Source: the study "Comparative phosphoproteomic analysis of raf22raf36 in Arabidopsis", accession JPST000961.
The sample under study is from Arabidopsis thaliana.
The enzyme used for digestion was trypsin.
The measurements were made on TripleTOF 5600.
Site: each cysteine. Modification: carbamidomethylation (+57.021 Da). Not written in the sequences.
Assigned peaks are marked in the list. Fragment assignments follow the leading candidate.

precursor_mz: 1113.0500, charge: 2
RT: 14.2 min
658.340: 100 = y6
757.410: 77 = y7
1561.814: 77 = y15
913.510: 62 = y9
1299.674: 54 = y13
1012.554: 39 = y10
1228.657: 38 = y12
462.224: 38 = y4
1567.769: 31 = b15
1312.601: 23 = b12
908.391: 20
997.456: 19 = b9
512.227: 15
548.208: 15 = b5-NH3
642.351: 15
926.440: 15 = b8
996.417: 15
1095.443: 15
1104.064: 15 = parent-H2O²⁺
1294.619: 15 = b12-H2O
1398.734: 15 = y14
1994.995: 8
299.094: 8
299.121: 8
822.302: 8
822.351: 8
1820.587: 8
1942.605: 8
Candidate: TSDNFVYVASEVGVVPVDEAK [very likely, 90%]
Chemical formula: C99H153N23O35
Error: -2.0 ppm
Explained intensity: 82%
Bonds covered: 9 of 20
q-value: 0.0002
Observed mass: 2224.085 Da
Order taken from the database: T1-V6, S10-E11, G13-V14, P16-V17, D18-K21